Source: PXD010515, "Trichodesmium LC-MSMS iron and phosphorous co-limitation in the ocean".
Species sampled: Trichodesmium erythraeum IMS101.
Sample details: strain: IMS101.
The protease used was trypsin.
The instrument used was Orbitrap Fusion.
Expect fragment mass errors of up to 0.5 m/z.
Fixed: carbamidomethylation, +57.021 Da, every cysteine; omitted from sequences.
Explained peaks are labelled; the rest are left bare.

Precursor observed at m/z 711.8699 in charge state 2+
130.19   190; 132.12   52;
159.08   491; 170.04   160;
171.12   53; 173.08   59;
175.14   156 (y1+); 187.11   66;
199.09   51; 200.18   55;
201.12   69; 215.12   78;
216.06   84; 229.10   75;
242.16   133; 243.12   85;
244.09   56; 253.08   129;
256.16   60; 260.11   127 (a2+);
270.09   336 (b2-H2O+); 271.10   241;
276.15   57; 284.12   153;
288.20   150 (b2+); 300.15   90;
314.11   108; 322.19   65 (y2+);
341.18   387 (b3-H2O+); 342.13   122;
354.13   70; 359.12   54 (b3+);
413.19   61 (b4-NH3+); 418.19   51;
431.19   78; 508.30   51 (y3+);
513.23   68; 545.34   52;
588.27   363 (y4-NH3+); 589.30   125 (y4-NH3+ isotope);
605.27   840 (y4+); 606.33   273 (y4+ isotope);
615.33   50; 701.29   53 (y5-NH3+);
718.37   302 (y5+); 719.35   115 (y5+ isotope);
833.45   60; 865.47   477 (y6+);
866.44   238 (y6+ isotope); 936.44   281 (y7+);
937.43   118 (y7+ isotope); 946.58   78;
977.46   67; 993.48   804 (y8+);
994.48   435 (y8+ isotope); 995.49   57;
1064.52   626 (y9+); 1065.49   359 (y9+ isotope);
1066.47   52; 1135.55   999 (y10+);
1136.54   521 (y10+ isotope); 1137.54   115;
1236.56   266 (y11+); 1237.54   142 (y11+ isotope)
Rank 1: WTAAGAFLPWFR (0.99)
PTMs: none | Intensity explained: 71% | Bond coverage: 11 of 11 | Organism: Trichodesmium erythraeum | Measured neutral mass: 1421.725 Da | Order not fixed by the main ion series: none